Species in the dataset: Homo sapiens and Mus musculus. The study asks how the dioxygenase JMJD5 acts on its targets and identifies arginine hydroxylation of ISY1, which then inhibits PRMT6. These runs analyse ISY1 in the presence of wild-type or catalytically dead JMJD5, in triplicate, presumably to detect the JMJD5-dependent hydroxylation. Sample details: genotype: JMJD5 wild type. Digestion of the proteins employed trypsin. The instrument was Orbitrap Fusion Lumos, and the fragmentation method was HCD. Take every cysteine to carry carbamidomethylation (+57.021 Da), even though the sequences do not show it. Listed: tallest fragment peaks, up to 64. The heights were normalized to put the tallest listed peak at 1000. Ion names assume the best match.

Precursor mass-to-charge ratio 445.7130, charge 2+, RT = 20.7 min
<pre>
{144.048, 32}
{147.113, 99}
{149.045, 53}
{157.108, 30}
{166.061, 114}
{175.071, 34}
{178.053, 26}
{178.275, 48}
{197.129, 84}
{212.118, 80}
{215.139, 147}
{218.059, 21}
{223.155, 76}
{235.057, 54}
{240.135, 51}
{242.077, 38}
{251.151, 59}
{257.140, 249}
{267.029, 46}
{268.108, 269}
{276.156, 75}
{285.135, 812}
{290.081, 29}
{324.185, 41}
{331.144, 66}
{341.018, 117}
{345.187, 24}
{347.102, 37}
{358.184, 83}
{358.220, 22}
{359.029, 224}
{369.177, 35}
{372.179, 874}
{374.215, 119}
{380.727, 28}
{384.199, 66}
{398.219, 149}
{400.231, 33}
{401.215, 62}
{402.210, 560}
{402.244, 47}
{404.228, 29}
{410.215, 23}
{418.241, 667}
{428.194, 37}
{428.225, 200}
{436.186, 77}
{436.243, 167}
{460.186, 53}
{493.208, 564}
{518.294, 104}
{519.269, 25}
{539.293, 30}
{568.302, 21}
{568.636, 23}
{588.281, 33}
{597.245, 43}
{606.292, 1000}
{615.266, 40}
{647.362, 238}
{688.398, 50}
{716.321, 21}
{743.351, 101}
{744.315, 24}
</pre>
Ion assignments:
| m/z | ion |
|---|---|
| 147.113 | y1 +K |
| 276.156 | y2 +E |
| 436.186 | y3 +C |
| 493.208 | y4 +G |
| 606.292 | y5 +I |
| 743.351 | y6 +H |
| 372.179 | y6 2+ |
| 285.135 | b2 +FH |
| 398.219 | b3 +I |
| 615.266 | b5 +GC |
| 744.315 | b6 +E |
| 588.281 | y5-H2O |
| 257.140 | a2 |
| 716.321 | a6 |
| 218.059 | int GC |
| 223.155 | int HI-CO |
| 251.151 | int HI |
| 290.081 | int CE |
| 331.144 | int IGC |
| 347.102 | int GCE |
| 460.186 | int IGCE |
Putative peptide: FHIGCEK
Reliability: 0.99
Lower-ranked matches: none found
PTMs: only the fixed ones | Elemental formula: C39H59N11O11S | Precursor error: -0.2 ppm | Cleavages seen: 6 of 6 | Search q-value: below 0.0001